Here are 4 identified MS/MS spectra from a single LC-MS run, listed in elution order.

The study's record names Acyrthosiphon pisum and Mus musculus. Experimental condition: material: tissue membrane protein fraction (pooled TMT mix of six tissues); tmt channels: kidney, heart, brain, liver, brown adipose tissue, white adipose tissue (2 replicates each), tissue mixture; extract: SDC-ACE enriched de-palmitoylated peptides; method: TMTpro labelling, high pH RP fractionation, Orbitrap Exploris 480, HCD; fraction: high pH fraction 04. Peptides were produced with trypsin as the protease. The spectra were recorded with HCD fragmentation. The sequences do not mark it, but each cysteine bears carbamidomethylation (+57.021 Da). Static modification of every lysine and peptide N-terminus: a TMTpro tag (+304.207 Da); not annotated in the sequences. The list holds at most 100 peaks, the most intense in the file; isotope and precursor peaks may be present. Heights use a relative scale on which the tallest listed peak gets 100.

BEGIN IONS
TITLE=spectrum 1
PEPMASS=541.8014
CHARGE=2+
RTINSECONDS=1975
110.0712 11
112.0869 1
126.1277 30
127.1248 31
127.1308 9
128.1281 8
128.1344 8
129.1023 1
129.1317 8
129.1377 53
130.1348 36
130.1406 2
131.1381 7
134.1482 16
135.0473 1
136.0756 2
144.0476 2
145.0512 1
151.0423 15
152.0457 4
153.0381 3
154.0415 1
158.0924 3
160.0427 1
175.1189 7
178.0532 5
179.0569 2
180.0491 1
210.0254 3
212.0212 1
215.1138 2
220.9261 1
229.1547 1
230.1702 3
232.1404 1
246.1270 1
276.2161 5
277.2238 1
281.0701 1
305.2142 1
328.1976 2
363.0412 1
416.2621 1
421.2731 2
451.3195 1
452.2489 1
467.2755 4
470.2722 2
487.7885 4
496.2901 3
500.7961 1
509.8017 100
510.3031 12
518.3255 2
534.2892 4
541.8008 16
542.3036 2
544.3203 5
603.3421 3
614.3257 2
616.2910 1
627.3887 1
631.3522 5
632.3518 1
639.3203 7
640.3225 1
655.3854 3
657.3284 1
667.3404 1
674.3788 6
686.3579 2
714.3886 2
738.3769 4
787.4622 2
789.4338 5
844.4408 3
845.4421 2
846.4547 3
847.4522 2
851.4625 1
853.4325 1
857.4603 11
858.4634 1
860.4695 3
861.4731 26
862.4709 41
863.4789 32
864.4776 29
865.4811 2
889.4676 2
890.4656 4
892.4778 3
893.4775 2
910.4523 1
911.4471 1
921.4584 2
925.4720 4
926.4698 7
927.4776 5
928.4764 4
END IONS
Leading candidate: M[Oxidation]SQALGR
Probability: 90%
Modified residues: oxidation on M1 | Chemical formula: C38[13C]7H80N12[15N]2O14S | Measured neutral mass: 1081.588 Da
Fragment ions:
y1	175.1189
y2	232.1404
y4	416.2621
y5	544.3203
y6	631.3522
b1	452.2489
b3	667.3404
b4	738.3769
b5	851.4625
y1-NH3	158.0924
y2-NH3	215.1138
y3-NH3	328.1976
y6-NH3	614.3257
b3-CH4SO	603.3421
b4-CH4SO	674.3788
b5-CH4SO	787.4622
b6-H2O	890.4656
prec-CH4SO²⁺	509.8017
prec²⁺	541.8008
immonium R-NH3	112.0869
cleaved tag	305.2142
tag reporter	126.1277
tag reporter	127.1248
tag reporter	127.1308
tag reporter	128.1281
tag reporter	128.1344
tag reporter	129.1317
tag reporter	129.1377
tag reporter	130.1348
tag reporter	130.1406
tag reporter	131.1381
tag reporter	134.1482
prec-CH4SO²⁺+i	510.3031
prec²⁺+i	542.3036
y6+i	632.3518

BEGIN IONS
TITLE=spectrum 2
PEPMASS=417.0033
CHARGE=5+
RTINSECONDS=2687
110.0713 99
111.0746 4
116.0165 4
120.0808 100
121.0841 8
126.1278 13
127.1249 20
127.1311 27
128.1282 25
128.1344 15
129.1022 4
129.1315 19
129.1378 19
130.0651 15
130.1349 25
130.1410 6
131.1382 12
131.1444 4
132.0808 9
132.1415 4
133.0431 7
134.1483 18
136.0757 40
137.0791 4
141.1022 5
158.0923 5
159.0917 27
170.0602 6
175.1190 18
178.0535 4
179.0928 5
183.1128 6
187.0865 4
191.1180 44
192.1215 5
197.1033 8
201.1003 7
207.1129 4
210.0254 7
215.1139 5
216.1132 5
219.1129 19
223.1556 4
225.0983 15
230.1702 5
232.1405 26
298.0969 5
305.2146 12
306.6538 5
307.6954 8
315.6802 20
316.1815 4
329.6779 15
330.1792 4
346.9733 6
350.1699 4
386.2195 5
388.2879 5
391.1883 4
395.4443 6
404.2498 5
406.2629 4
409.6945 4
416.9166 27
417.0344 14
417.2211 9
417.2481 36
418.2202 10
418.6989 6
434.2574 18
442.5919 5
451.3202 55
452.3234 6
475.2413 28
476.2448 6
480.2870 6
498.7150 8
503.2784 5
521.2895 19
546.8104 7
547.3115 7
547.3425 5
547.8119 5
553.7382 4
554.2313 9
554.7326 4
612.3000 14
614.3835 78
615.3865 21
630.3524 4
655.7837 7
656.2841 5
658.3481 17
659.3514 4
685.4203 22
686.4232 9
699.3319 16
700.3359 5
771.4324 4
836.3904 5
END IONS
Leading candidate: ESHIWQCHSHGWGR
Probability: 99%
Modified residues: only the fixed ones | Chemical formula: C85[13C]7H130N28[15N]2O24S | Measured neutral mass: 2079.980 Da
Fragment ions:
y1	175.1190
y2	232.1405
y4	475.2413
y5	612.3000
y5²⁺	306.6538
y6	699.3319
y6²⁺	350.1699
y7	836.3904
y7²⁺	418.6989
y8²⁺	498.7150
y10²⁺	655.7837
b1	434.2574
b2	521.2895
b3	658.3481
b3²⁺	329.6779
b4	771.4324
b4²⁺	386.2195
y1-NH3	158.0923
y2-NH3	215.1139
y3-NH3²⁺	201.1003
y7-H2O²⁺	409.6945
y9-H2O²⁺	553.7382
y9-NH3²⁺	554.2313
b2-H2O	503.2784
a1	406.2629
a3	630.3524
internal SH-CO	197.1033
internal SH	225.0983
internal CH	298.0969
immonium H	110.0713
immonium C(cam)	133.0431
immonium W	159.0917
cleaved tag	305.2146
tag reporter	126.1278
tag reporter	127.1249
tag reporter	127.1311
tag reporter	128.1282
tag reporter	128.1344
tag reporter	129.1315
tag reporter	129.1378
tag reporter	130.1349
tag reporter	130.1410
tag reporter	131.1382
tag reporter	131.1444
tag reporter	132.1415
tag reporter	134.1483
immonium H+i	111.0746
b3²⁺+i	330.1792
y4+i	476.2448
y9-NH3²⁺+i	554.7326
y10²⁺+i	656.2841
b3+i	659.3514
y6+i	700.3359

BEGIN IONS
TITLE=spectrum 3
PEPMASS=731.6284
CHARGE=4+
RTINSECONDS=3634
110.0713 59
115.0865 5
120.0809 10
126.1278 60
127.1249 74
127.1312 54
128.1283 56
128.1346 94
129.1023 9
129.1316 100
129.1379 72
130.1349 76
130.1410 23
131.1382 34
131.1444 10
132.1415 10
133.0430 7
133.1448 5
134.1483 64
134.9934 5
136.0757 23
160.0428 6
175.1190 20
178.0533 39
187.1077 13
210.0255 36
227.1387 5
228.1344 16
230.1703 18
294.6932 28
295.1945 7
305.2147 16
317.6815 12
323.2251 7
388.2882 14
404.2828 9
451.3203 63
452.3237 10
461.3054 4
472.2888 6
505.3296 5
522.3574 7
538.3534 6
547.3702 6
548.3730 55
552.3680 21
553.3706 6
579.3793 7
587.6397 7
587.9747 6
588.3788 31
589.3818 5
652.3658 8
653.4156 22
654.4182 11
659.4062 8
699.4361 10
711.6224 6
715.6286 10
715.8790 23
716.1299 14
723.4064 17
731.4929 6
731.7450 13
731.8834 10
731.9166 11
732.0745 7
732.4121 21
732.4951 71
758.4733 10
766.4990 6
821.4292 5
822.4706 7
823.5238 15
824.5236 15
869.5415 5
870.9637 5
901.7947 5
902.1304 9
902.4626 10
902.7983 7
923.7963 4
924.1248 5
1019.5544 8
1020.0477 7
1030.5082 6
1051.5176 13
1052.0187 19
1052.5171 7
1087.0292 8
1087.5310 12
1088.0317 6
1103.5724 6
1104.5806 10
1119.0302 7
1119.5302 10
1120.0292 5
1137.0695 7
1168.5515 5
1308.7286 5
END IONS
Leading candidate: VTM[Oxidation]AVPEDLREACSNENVHK
Probability: 90%
Modified residues: oxidation on M3 | Chemical formula: C110[13C]14H205N31[15N]4O41S2 | Measured neutral mass: 2922.484 Da
Fragment ions:
y1	451.3203
y2	588.3788
y2²⁺	294.6932
y12³⁺	587.6397
y15²⁺	1051.5176
b1	404.2828
b2	505.3296
b3	652.3658
b4	723.4064
b5	822.4706
b17²⁺	1119.0302
b4-CH4SO	659.4062
b5-CH4SO	758.4733
prec-CH4SO⁴⁺	715.6286
immonium H	110.0713
immonium C(cam)	133.0430
cleaved tag	305.2147
tag reporter	126.1278
tag reporter	127.1249
tag reporter	127.1312
tag reporter	128.1283
tag reporter	128.1346
tag reporter	129.1316
tag reporter	129.1379
tag reporter	130.1349
tag reporter	130.1410
tag reporter	131.1382
tag reporter	131.1444
tag reporter	132.1415
tag reporter	133.1448
tag reporter	134.1483
y2²⁺+i	295.1945
y1+i	452.3237
y12³⁺+i	587.9747
y2+i	589.3818
prec-CH4SO⁴⁺+i	715.8790
prec-CH4SO⁴⁺+2i	716.1299
y15²⁺+i	1052.0187
y15²⁺+2i	1052.5171
b17²⁺+i	1119.5302
b17²⁺+2i	1120.0292

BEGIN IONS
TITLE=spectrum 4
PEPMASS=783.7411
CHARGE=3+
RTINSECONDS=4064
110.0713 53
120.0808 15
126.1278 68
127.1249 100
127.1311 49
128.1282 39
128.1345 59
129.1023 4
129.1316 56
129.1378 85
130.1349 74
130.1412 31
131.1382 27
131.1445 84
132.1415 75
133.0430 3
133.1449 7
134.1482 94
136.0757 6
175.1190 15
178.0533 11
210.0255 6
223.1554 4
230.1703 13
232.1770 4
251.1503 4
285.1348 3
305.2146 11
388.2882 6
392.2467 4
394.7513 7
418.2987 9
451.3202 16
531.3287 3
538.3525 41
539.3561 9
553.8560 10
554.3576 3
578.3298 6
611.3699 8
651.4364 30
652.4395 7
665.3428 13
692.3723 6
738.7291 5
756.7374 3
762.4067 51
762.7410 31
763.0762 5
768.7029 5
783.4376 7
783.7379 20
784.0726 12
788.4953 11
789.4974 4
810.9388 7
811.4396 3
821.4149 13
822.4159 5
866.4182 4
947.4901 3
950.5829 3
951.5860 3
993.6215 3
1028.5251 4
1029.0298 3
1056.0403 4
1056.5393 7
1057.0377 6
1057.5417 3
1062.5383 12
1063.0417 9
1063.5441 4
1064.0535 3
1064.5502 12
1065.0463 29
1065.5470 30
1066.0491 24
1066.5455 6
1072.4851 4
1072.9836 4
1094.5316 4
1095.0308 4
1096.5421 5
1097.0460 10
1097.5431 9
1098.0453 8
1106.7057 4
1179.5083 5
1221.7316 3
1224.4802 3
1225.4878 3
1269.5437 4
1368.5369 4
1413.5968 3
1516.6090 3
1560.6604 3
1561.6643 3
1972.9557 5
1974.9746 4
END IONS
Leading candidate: SSADSNM[Oxidation]DDICKLLR
Probability: 90%
Modified residues: oxidation on M7 | Chemical formula: C84[13C]14H167N23[15N]4O34S2 | Measured neutral mass: 2348.201 Da
Fragment ions:
y1	175.1190
y5	993.6215
y6	1106.7057
y6²⁺	553.8560
y7	1221.7316
y7²⁺	611.3699
b1	392.2467
b4	665.3428
b6	866.4182
b11	1516.6090
b9-CH4SO	1179.5083
prec-CH4SO³⁺	762.4067
prec³⁺	783.7379
immonium C(cam)	133.0430
cleaved tag	305.2146
tag reporter	126.1278
tag reporter	127.1249
tag reporter	127.1311
tag reporter	128.1282
tag reporter	128.1345
tag reporter	129.1316
tag reporter	129.1378
tag reporter	130.1349
tag reporter	130.1412
tag reporter	131.1382
tag reporter	131.1445
tag reporter	132.1415
tag reporter	133.1449
tag reporter	134.1482
y6²⁺+i	554.3576
prec-CH4SO³⁺+i	762.7410
prec-CH4SO³⁺+2i	763.0762
prec³⁺+i	784.0726